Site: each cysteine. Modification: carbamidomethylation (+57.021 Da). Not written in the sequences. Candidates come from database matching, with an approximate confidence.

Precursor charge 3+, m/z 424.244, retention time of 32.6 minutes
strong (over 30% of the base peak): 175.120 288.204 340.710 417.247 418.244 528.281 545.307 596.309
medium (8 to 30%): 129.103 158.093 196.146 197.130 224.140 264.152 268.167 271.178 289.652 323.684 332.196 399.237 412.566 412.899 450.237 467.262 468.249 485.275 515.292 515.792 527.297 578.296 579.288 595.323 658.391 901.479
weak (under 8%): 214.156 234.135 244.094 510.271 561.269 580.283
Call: QLKDQLQEIR
Probability: 0.99
PTMs: none
Chemical formula: C54H95N17O18
Intensity explained: 71%
Bond coverage: 8 of 9
Neutral mass: 1269.710 Da
Order not fixed by the main ion series: Q1-L2
Fragment assignments: 175.120 (y1); 288.204 (y2); 417.247 (y3); 545.307 (y4); 658.391 (y5); 901.479 (y7); 515.292 (y8 2+); 485.275 (b4); 158.093 (y1-NH3); 271.178 (y2-NH3); 399.237 (y3-H2O); 527.297 (y4-H2O); 528.281 (y4-NH3); 264.152 (y4-H2O 2+); 224.140 (b2-H2O); 467.262 (b4-H2O); 468.249 (b4-NH3); 234.135 (b4-H2O 2+); 595.323 (b5-H2O); 596.309 (b5-NH3); 214.156 (a2); 418.244 (prec-H2O 3+); 244.094 (int. DQ); 515.792 (y8 2+ iso1)

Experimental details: Species: Homo sapiens. The digestion used trypsin. Fragmentation method: HCD.